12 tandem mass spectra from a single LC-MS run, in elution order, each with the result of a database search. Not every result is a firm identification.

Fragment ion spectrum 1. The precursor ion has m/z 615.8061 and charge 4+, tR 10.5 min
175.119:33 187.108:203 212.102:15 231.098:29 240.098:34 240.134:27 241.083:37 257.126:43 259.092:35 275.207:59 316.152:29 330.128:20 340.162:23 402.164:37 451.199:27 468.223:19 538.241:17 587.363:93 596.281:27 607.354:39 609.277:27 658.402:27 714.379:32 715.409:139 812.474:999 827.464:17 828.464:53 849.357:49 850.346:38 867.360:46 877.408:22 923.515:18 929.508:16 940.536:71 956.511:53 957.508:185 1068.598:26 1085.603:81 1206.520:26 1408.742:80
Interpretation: SVEEASAQHNPGGQQQPGAGGIGKR (confidence 90%)
Error: +2.1 ppm | Share of listed intensity explained: 66% | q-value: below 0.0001 | Taxon: Sordaria macrospora
Identified fragments:
175.119 33 y1
187.108 203 b2
212.102 15 int. NP
231.098 29 int. EE-28
240.098 34 none
240.134 27 none
241.083 37 int. EE-18
257.126 43 int. QQ
259.092 35 int. EE
275.207 59 none
316.152 29 b3
330.128 20 int. EEA
340.162 23 int. PGGQ
402.164 37 none
451.199 27 none
468.223 19 int. PGGQQ
538.241 17 none
587.363 93 y6
596.281 27 int. PGGQQQ
607.354 39 none
609.277 27 none
658.402 27 y7
714.379 32 none
715.409 139 y8
812.474 999 y9
827.464 17 none
828.464 53 none
849.357 49 none
850.346 38 none
867.360 46 none
877.408 22 none
923.515 18 y10-17
929.508 16 none
940.536 71 y10
956.511 53 none
957.508 185 none
1068.598 26 y11
1085.603 81 none
1206.520 26 none
1408.742 80 none

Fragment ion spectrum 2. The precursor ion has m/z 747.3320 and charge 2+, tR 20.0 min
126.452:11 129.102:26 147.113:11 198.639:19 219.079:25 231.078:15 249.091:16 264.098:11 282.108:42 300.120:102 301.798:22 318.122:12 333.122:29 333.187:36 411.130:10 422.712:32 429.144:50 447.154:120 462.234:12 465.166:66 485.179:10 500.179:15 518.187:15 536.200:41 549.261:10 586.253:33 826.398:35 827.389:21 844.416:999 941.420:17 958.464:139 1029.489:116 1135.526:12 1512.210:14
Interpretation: [+42.0106]-SSTM[+15.9949]ANPPTSEGTR (confidence 90%)
Error: +2.0 ppm | Share of listed intensity explained: 86% | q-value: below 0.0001 | Taxon: Sordaria macrospora
Identified fragments:
126.452 11 none
129.102 26 none
147.113 11 none
198.639 19 none
219.079 25 int. M[+15.9949]A
231.078 15 int. TM[+15.9949]-18
249.091 16 int. TM[+15.9949]
264.098 11 none
282.108 42 none
300.120 102 b3-18
301.798 22 none
318.122 12 none
333.122 29 int. M[+15.9949]AN
333.187 36 y3
411.130 10 none
422.712 32 y8^2
429.144 50 none
447.154 120 b4-18
462.234 12 y4
465.166 66 b4
485.179 10 none
500.179 15 none
518.187 15 b5-18
536.200 41 b5
549.261 10 y5
586.253 33 none
826.398 35 y8-18
827.389 21 y8-17
844.416 999 y8
941.420 17 y9-17
958.464 139 y9
1029.489 116 y10
1135.526 12 none
1512.210 14 none

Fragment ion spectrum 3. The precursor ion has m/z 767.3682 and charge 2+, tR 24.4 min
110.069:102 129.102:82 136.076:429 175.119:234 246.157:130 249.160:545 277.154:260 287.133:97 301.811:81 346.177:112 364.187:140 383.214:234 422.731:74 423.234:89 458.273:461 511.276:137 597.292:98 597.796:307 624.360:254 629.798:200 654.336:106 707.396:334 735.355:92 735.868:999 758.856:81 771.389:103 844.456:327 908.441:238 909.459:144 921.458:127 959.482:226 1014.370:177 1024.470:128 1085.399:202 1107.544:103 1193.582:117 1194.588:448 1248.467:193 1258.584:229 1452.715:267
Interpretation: YLSFDHM[+15.9949]LQHAR (confidence 99%)
Error: +1.6 ppm | Share of listed intensity explained: 46% | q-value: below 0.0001 | Taxon: Sordaria macrospora
Identified fragments:
110.069 102 Imm-H
129.102 82 none
136.076 429 Imm-Y
175.119 234 y1
246.157 130 y2
249.160 545 a2
277.154 260 b2
287.133 97 none
301.811 81 none
346.177 112 b3-18
364.187 140 b3
383.214 234 y3
422.731 74 none
423.234 89 none
458.273 461 none
511.276 137 y4
597.292 98 none
597.796 307 none
624.360 254 y5
629.798 200 none
654.336 106 none
707.396 334 y6-64
735.355 92 none
735.868 999 none
758.856 81 prec-17^2
771.389 103 y6
844.456 327 y7-64
908.441 238 y7
909.459 144 none
921.458 127 none
959.482 226 y8-64
1014.370 177 none
1024.470 128 none
1085.399 202 none
1107.544 103 none
1193.582 117 y10-64
1194.588 448 none
1248.467 193 none
1258.584 229 none
1452.715 267 none

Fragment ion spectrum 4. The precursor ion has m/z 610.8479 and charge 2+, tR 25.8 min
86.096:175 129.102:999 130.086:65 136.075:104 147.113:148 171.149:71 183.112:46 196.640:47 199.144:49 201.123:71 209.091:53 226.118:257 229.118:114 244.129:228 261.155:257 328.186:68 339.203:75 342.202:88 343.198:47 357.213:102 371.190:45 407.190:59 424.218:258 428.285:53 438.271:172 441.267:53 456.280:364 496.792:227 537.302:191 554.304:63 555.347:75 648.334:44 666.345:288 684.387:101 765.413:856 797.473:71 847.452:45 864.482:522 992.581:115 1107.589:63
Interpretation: LDKVVEIYNK (confidence 99%)
Error: +0.0 ppm | Share of listed intensity explained: 92% | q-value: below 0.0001 | Taxon: Sordaria macrospora
Identified fragments:
86.096 175 Imm-L/I
129.102 999 y1-18
130.086 65 y1-17
136.075 104 Imm-Y
147.113 148 y1
171.149 71 int. VV-28
183.112 46 none
196.640 47 none
199.144 49 int. VV
201.123 71 a2
209.091 53 none
226.118 257 none
229.118 114 b2
244.129 228 y2-17
261.155 257 y2
328.186 68 int. VVE
339.203 75 b3-18
342.202 88 int. VEI
343.198 47 int. DKV
357.213 102 b3
371.190 45 none
407.190 59 y3-17
424.218 258 y3
428.285 53 a4
438.271 172 b4-18
441.267 53 int. VVEI
456.280 364 b4
496.792 227 y8^2
537.302 191 y4
554.304 63 y9^2
555.347 75 b5
648.334 44 y5-18
666.345 288 y5
684.387 101 b6
765.413 856 y6
797.473 71 b7
847.452 45 y7-17
864.482 522 y7
992.581 115 y8
1107.589 63 none

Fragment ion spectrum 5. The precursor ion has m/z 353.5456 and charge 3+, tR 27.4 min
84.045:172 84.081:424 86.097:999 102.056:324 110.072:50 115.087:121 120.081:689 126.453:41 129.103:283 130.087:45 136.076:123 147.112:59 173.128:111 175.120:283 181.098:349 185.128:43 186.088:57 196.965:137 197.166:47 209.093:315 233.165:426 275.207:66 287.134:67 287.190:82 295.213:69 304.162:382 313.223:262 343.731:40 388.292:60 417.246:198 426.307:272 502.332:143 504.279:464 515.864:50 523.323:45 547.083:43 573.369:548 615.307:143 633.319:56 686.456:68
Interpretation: KALLESLER (confidence 99%)
Error: +1.7 ppm | Share of listed intensity explained: 50% | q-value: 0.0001 | Taxon: Sordaria macrospora
Identified fragments:
84.045 172 Imm-E-18
84.081 424 Imm-K-17
86.097 999 Imm-L/I
102.056 324 Imm-E
110.072 50 none
115.087 121 none
120.081 689 none
126.453 41 none
129.103 283 none
130.087 45 none
136.076 123 none
147.112 59 none
173.128 111 none
175.120 283 y1
181.098 349 none
185.128 43 none
186.088 57 none
196.965 137 none
197.166 47 none
209.093 315 none
233.165 426 none
275.207 66 none
287.134 67 y2-17
287.190 82 none
295.213 69 b3-18
304.162 382 y2
313.223 262 b3
343.731 40 none
388.292 60 none
417.246 198 y3
426.307 272 b4
502.332 143 none
504.279 464 y4
515.864 50 none
523.323 45 none
547.083 43 none
573.369 548 none
615.307 143 y5-18
633.319 56 y5
686.456 68 none
Probable second peptide in the scan: EPFIANLKK/3 at m/z 353.88, with y1 at 147.112; y2 at 275.207; y3 at 388.292; y4 at 502.332; y5 at 573.369; y6 at 686.456

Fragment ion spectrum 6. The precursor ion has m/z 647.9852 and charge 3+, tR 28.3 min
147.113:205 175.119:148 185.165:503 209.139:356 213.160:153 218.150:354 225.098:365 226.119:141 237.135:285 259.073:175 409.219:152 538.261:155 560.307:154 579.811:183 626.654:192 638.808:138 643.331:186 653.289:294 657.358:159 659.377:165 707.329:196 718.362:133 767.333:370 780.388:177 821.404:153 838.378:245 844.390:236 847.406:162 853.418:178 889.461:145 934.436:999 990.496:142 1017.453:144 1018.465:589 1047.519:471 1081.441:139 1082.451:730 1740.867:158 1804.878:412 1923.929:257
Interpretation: HVETFKDQIHGWM[+15.9949]AAR (confidence 90%)
Error: +1.1 ppm | Share of listed intensity explained: 21% | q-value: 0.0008 | Taxon: Sordaria macrospora
Identified fragments:
147.113 205 none
175.119 148 y1
185.165 503 none
209.139 356 a2
213.160 153 none
218.150 354 none
225.098 365 none
226.119 141 none
237.135 285 b2
259.073 175 none
409.219 152 none
538.261 155 none
560.307 154 none
579.811 183 none
626.654 192 prec-64^3
638.808 138 none
643.331 186 y6-64
653.289 294 none
657.358 159 none
659.377 165 none
707.329 196 y6
718.362 133 none
767.333 370 none
780.388 177 y7-64
821.404 153 none
838.378 245 none
844.390 236 y7
847.406 162 none
853.418 178 none
889.461 145 none
934.436 999 none
990.496 142 none
1017.453 144 none
1018.465 589 none
1047.519 471 none
1081.441 139 none
1082.451 730 none
1740.867 158 none
1804.878 412 y15
1923.929 257 none

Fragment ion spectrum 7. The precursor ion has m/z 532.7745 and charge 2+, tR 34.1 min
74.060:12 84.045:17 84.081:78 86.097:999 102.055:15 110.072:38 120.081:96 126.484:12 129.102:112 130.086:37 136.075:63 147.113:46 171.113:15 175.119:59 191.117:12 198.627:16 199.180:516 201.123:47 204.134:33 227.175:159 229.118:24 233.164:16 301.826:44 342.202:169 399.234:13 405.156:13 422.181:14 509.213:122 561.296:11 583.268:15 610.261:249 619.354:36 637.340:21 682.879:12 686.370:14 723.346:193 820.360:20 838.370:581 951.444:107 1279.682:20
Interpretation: ILDLTSC[+57.0215]SR (confidence 99%)
Error: +1.2 ppm | Share of listed intensity explained: 78% | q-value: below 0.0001 | Taxon: Sordaria macrospora
Identified fragments:
74.060 12 Imm-T
84.045 17 none
84.081 78 none
86.097 999 Imm-L/I
102.055 15 none
110.072 38 none
120.081 96 none
126.484 12 none
129.102 112 none
130.086 37 none
136.075 63 none
147.113 46 none
171.113 15 none
175.119 59 y1
191.117 12 none
198.627 16 none
199.180 516 a2
201.123 47 int. LD-28
204.134 33 none
227.175 159 b2
229.118 24 int. LD
233.164 16 none
301.826 44 none
342.202 169 b3
399.234 13 none
405.156 13 y3-17
422.181 14 y3
509.213 122 y4
561.296 11 none
583.268 15 none
610.261 249 y5
619.354 36 none
637.340 21 none
682.879 12 none
686.370 14 none
723.346 193 y6
820.360 20 y7-18
838.370 581 y7
951.444 107 none
1279.682 20 none

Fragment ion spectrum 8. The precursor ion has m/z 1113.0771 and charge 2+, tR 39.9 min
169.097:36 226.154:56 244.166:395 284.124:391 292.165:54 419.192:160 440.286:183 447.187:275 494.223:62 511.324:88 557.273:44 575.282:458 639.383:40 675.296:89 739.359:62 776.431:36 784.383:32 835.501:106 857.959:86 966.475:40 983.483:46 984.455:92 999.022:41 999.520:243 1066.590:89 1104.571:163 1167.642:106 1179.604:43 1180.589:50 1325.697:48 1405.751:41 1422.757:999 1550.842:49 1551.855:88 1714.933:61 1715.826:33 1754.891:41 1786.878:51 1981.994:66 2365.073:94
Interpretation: EVPADYKPSATGSSPVQAPVPK (confidence 99%)
Error: +0.9 ppm | Share of listed intensity explained: 76% | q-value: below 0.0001 | Taxon: Sordaria macrospora
Identified fragments:
169.097 36 int. PA
226.154 56 y2-18
244.166 395 y2
284.124 391 int. PAD
292.165 54 int. YK
419.192 160 none
440.286 183 y4
447.187 275 int. PADY
494.223 62 b5-18
511.324 88 y5
557.273 44 none
575.282 458 int. PADYK
639.383 40 y6
675.296 89 b6
739.359 62 none
776.431 36 none
784.383 32 none
835.501 106 y8
857.959 86 none
966.475 40 none
983.483 46 none
984.455 92 none
999.022 41 y20^2
999.520 243 none
1066.590 89 y11
1104.571 163 prec-17^2
1167.642 106 y12
1179.604 43 none
1180.589 50 none
1325.697 48 y14
1405.751 41 y15-17
1422.757 999 y15
1550.842 49 y16
1551.855 88 y16+i
1714.933 61 none
1715.826 33 none
1754.891 41 none
1786.878 51 none
1981.994 66 b20
2365.073 94 none

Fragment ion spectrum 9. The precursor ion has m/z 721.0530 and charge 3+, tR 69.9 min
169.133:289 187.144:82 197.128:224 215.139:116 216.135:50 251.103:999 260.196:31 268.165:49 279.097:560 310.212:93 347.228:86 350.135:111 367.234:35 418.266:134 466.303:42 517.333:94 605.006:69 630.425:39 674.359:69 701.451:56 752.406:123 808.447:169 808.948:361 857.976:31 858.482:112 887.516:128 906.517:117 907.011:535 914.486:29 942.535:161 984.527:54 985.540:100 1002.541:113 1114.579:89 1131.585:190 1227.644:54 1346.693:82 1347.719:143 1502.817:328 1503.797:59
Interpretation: DYAPVLGVSKEDGEALVASIK (confidence 99%)
Error: +2.7 ppm | Share of listed intensity explained: 65% | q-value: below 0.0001 | Taxon: Sordaria macrospora
Identified fragments:
169.133 289 int. PV-28
187.144 82 none
197.128 224 int. PV
215.139 116 none
216.135 50 int. SK
251.103 999 a2
260.196 31 y2
268.165 49 int. APV
279.097 560 b2
310.212 93 int. PVL
347.228 86 y3
350.135 111 b3
367.234 35 int. PVLG
418.266 134 y4
466.303 42 int. PVLGV
517.333 94 y5
605.006 69 none
630.425 39 y6
674.359 69 none
701.451 56 y7
752.406 123 none
808.447 169 y16^2
808.948 361 none
857.976 31 y17^2
858.482 112 none
887.516 128 y9
906.517 117 y18^2
907.011 535 none
914.486 29 none
942.535 161 none
984.527 54 y10-18
985.540 100 none
1002.541 113 y10
1114.579 89 none
1131.585 190 y11
1227.644 54 none
1346.693 82 none
1347.719 143 none
1502.817 328 y15
1503.797 59 none

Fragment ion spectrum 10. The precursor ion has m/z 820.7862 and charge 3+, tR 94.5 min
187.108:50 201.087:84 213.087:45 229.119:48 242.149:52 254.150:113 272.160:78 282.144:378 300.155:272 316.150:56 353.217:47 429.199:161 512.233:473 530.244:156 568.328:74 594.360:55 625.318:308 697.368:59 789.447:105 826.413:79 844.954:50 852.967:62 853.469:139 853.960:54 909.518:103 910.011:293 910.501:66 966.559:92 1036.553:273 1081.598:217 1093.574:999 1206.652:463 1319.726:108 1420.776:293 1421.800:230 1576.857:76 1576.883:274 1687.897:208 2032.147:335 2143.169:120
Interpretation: [+42.0106]-ASVETLLQGVTILGPIEEHQRK (confidence 99%)
Error: -0.7 ppm | Share of listed intensity explained: 78% | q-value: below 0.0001 | Taxon: Sordaria macrospora
Identified fragments:
187.108 50 int. SV
201.087 84 b2
213.087 45 none
229.119 48 int. VE
242.149 52 int. LQ
254.150 113 none
272.160 78 a3
282.144 378 b3-18
300.155 272 b3
316.150 56 int. SVE
353.217 47 none
429.199 161 b4
512.233 473 b5-18
530.244 156 b5
568.328 74 y4
594.360 55 none
625.318 308 b6-18
697.368 59 y5
789.447 105 none
826.413 79 y6
844.954 50 none
852.967 62 y15^2
853.469 139 none
853.960 54 none
909.518 103 y16^2
910.011 293 none
910.501 66 none
966.559 92 none
1036.553 273 y8
1081.598 217 none
1093.574 999 y9
1206.652 463 y10
1319.726 108 y11
1420.776 293 y12
1421.800 230 none
1576.857 76 none
1576.883 274 y14
1687.897 208 y15-17
2032.147 335 y18
2143.169 120 y19-18

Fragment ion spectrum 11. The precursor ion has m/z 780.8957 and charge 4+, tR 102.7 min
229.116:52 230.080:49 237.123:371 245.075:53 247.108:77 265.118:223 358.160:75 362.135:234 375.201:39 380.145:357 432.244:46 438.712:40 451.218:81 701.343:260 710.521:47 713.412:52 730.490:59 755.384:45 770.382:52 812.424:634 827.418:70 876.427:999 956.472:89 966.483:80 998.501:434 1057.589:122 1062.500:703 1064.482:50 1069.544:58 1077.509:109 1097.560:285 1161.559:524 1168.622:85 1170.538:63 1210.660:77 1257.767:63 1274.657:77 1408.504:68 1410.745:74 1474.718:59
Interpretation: YTDVGGLDKQIDELVEAIVWPM[+15.9949]KEAER (confidence 90%)
Error: +1.7 ppm | Share of listed intensity explained: 74% | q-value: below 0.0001 | Taxon: Sordaria macrospora
Identified fragments:
229.116 52 int. LD
230.080 49 none
237.123 371 a2
245.075 53 int. DE
247.108 77 b2-18
265.118 223 b2
358.160 75 int. IDE
362.135 234 b3-18
375.201 39 y3
380.145 357 b3
432.244 46 none
438.712 40 y7^2
451.218 81 none
701.343 260 none
710.521 47 none
713.412 52 none
730.490 59 none
755.384 45 none
770.382 52 none
812.424 634 y7-64
827.418 70 none
876.427 999 y7
956.472 89 none
966.483 80 none
998.501 434 y8-64
1057.589 122 none
1062.500 703 y8
1064.482 50 none
1069.544 58 none
1077.509 109 b10
1097.560 285 none
1161.559 524 y9
1168.622 85 none
1170.538 63 none
1210.660 77 y10-64
1257.767 63 none
1274.657 77 y10
1408.504 68 none
1410.745 74 none
1474.718 59 y12

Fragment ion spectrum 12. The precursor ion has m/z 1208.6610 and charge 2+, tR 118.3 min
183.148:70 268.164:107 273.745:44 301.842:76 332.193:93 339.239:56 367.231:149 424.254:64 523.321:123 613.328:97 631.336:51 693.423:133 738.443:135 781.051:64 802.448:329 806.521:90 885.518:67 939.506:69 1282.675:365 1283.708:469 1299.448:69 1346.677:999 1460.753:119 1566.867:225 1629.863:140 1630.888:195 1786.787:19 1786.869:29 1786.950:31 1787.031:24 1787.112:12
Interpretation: YTPLGVGVGIIPWNFPM[+15.9949]LLGAGK (confidence 60%); else something else (confidence 40%)
Identified fragments:
183.148 70 none
268.164 107 int. PLG
273.745 44 none
301.842 76 none
332.193 93 y4
339.239 56 none
367.231 149 int. PLGV
424.254 64 none
523.321 123 int. PLGVGV
613.328 97 b6-18
631.336 51 b6
693.423 133 none
738.443 135 y8-64
781.051 64 none
802.448 329 y8
806.521 90 none
885.518 67 none
939.506 69 b10-18
1282.675 365 y12-64
1283.708 469 none
1299.448 69 none
1346.677 999 y12
1460.753 119 none
1566.867 225 none
1629.863 140 y15
1630.888 195 none
1786.787 19 none
1786.869 29 none
1786.950 31 none
1787.031 24 none
1787.112 12 none

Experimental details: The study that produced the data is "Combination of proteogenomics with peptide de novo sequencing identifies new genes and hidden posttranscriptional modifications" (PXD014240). This one is from Sordaria macrospora. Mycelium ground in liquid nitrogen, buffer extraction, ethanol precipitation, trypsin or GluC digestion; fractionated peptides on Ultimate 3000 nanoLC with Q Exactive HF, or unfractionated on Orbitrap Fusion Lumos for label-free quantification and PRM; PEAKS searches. Proteolysis was carried out with trypsin.